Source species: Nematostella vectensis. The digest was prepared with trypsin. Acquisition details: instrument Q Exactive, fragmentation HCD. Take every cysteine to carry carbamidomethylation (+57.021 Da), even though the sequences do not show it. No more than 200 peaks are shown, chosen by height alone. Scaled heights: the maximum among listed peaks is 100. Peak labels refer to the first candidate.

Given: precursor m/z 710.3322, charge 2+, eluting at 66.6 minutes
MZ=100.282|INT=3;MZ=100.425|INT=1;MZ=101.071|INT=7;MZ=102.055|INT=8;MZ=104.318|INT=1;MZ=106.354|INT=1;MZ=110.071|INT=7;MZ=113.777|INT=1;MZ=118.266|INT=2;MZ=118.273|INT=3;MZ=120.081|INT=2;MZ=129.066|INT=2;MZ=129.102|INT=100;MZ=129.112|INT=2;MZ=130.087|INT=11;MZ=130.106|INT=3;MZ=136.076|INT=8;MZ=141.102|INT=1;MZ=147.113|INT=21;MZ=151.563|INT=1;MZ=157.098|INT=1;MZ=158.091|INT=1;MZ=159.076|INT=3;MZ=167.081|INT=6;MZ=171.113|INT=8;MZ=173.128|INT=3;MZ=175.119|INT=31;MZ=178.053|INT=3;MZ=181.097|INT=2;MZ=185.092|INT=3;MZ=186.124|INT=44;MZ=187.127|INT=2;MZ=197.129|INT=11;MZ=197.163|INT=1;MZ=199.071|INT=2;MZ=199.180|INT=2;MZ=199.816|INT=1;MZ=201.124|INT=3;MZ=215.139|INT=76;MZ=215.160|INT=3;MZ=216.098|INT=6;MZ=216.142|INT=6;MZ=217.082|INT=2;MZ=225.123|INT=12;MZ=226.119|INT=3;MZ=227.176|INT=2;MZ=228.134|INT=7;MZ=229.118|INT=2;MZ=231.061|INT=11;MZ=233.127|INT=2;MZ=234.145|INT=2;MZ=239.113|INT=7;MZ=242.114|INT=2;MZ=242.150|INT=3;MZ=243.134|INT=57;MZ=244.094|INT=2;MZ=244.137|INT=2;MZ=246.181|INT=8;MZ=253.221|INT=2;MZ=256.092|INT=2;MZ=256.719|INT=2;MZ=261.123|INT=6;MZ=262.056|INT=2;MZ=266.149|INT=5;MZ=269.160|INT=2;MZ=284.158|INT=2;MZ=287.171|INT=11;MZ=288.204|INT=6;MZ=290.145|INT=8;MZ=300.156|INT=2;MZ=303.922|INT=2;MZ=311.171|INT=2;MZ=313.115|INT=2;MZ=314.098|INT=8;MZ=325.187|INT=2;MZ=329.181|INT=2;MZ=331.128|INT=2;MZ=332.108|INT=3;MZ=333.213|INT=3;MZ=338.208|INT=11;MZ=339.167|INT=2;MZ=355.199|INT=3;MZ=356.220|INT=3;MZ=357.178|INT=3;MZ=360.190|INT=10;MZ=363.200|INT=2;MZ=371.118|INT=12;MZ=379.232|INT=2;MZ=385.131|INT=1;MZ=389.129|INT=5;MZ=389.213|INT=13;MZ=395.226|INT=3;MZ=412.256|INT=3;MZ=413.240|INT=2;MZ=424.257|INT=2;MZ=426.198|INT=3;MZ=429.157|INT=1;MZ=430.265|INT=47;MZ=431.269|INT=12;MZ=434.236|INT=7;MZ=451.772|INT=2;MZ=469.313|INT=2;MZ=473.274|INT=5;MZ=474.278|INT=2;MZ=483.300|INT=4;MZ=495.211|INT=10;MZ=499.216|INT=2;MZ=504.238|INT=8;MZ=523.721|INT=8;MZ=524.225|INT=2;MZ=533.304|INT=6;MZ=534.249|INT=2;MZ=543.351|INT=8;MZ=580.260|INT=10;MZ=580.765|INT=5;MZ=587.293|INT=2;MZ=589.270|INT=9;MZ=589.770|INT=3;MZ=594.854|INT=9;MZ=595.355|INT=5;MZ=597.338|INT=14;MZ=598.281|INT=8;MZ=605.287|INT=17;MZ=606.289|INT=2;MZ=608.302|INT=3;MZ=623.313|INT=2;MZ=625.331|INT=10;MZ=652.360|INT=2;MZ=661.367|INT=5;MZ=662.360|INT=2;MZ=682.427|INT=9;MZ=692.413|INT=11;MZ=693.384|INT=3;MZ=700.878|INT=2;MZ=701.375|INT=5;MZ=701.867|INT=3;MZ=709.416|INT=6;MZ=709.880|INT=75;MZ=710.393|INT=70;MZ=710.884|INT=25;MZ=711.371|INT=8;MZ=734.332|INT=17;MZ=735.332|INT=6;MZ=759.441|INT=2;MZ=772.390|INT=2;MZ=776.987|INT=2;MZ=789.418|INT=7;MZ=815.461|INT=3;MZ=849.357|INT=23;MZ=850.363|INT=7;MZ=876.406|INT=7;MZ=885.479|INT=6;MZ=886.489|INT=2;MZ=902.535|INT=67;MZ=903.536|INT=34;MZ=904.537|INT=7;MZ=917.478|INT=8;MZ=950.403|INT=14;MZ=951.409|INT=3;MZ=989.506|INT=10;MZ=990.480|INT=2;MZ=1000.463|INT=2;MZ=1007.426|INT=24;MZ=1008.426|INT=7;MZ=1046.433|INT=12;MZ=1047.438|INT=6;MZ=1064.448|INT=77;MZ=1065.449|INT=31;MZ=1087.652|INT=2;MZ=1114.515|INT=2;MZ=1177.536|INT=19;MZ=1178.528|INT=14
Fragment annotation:
ion	m/z
y1	175.12
y2	290.15
y3	389.21
y4	504.24
y5	605.29
y6	734.33
y7	849.36
y8	950.40
y9	1007.43
y10	1064.45
y11	1177.54
y11^2	589.27
b2	243.13
b3	356.22
b4	413.24
y1-NH3	158.09
y9-H2O^2	495.21
y10-H2O	1046.43
y10-H2O^2	523.72
y11-H2O^2	580.26
b2-H2O	225.12
b3-H2O	338.21
b4-H2O	395.23
a1	102.06
a2	215.14
int(GT)	159.08
int(LG)	171.11
int(TD-H2O)	199.07
int(LL-CO)	199.18
int(GGT)	216.10
int(TD)	217.08
int(LL)	227.18
int(LGG)	228.13
int(LGGT)	329.18
immonium R	129.11
a2 M+1	216.14
b2 M+1	244.14
y10-H2O^2 M+1	524.23
y11-H2O^2 M+1	580.77
y11^2 M+1	589.77
y5 M+1	606.29
y6 M+1	735.33
y7 M+1	850.36
y8 M+1	951.41
y9 M+1	1008.43
y10-H2O M+1	1047.44
y10 M+1	1065.45
Interpretation: ELLGGTDETDVDR [99%]
Cleavages seen: 11 of 12 | From protein: Glucosidase 2 subunit beta (NEMVEDRAFT_v1g245724, A7SJQ2) | Organism: Nematostella vectensis | Neutral mass: 1418.650 Da | Stretches of unproven order: E1-L2